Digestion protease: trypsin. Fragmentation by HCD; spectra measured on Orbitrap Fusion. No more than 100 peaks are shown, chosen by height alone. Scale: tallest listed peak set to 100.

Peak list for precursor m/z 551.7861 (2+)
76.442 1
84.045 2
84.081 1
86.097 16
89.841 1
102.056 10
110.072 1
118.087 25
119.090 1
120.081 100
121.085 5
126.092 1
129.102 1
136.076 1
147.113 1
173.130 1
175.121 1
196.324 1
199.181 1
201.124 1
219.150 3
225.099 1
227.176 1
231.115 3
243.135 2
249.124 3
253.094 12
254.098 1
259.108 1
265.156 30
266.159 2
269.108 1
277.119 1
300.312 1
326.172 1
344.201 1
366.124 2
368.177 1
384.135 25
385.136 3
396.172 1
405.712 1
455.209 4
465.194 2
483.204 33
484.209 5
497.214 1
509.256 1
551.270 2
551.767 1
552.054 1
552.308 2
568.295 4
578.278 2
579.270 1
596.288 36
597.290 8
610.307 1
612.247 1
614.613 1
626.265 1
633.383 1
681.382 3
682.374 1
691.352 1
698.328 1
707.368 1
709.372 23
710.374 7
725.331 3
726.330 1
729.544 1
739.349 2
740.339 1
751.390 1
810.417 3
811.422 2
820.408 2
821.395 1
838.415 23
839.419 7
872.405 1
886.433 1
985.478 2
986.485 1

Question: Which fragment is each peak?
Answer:
120.08: imm(F)
596.29: b5
483.20: b4
265.16: y2
384.14: b3
118.09: y1
709.37: b6
838.42: b7
86.10: imm(L/I)
253.09: b2
102.06: imm(E)
597.29: b5 isotope
839.42: b7 isotope
710.37: b6 isotope
484.21: b4 isotope
121.09: imm(F) isotope
455.21: a4
568.30: a5
810.42: a7
681.38: a6
249.12: internal EF-CO
231.12: internal MV
385.14: b3 isotope
84.05: imm(E-H2O)
266.16: y2 isotope
243.14: internal LE
366.12: b3-H2O
465.19: b4-H2O
985.48: b8
578.28: b5-H2O
811.42: a7 isotope
820.41: b7-H2O
110.07: imm(H)
259.11: internal EF-H2O
277.12: internal EF
986.49: b8 isotope
344.20: internal MVL
368.18: internal HMV
269.11: internal HM
227.18: internal LL
254.10: b2 isotope
225.10: a2
119.09: y1 isotope
199.18: internal LL-CO

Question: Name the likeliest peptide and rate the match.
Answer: DHMVLLEFV 0.99

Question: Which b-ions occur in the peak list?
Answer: b2, b3, b4, b5, b6, b7 and b8.

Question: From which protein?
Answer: Green fluorescent protein (GFP, P42212, Aequorea victoria), residues 216 to 224.

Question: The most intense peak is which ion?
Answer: The ion observed at m/z 120.081 is imm(F). It represents the immonium ion of phenylalanine.

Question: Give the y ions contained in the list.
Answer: y1 and y2.